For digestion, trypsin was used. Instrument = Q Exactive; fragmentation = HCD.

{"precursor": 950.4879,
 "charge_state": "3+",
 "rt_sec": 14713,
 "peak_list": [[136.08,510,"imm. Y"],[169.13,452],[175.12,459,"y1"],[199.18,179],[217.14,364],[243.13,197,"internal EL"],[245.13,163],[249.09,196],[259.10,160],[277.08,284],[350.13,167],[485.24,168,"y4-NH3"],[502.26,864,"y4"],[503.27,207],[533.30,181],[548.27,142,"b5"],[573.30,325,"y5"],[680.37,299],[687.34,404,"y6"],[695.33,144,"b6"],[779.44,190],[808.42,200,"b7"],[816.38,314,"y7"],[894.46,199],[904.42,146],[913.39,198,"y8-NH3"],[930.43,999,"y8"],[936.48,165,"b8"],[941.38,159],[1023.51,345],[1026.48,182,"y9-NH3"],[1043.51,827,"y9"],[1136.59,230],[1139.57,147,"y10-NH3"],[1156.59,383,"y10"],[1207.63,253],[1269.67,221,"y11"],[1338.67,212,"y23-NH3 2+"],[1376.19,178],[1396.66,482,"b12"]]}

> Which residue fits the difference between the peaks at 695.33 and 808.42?
Gap of 113.09 observed, consistent with residue mass 113.08 for leucine or isoleucine (L/I).

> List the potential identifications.
VGVYEFLQTTEELALLINENAPTER (confidence 99%)

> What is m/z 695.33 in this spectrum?
Peak m/z 695.33 -> b6: the first 6 residues (VGVYEF), charge 1+.

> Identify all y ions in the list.
y1, y4, y5, y6, y7, y8, y9, y10 and y11.

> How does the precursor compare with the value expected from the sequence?
Taking 950.4904 as the calculated m/z, the error equals -2.7 ppm.

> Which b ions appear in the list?
b5, b6, b7, b8 and b12.